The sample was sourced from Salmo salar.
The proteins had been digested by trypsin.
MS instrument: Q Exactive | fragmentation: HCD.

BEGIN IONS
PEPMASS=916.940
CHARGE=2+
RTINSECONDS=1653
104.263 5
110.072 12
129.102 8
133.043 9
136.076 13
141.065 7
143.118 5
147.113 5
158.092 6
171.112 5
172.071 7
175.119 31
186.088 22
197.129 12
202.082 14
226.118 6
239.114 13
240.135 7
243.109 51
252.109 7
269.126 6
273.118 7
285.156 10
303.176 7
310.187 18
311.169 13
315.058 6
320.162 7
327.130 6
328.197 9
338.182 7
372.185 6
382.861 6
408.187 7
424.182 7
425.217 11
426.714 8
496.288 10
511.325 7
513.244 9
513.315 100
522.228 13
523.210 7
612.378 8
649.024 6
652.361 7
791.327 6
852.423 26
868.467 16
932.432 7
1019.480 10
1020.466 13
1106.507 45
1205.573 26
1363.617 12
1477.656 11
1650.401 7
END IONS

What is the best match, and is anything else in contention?
ANGINSAVSSC[+57.0215]C[+57.0215]VPIQR
Est. probability: 99%
Not ruled out: -

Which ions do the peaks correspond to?
ion	m/z
y1	175.119
y2	303.176
y4	513.315
y5	612.378
y7	932.432
y8	1019.480
y9	1106.507
y10	1205.573
b2	186.088
b3	243.109
y4-NH3	496.288
b4-H2O	338.182
a2	158.092
internal GI-CO	143.118
internal GI	171.112
internal NG	172.071
internal VP	197.129
internal NS	202.082
internal NSA	273.118
internal NGI	285.156
internal GINS	372.185
C(cam) immonium	133.043

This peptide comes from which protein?
Inhibin beta B chain (LOC106566127, A0A1S3LER5), residues 350 to 366.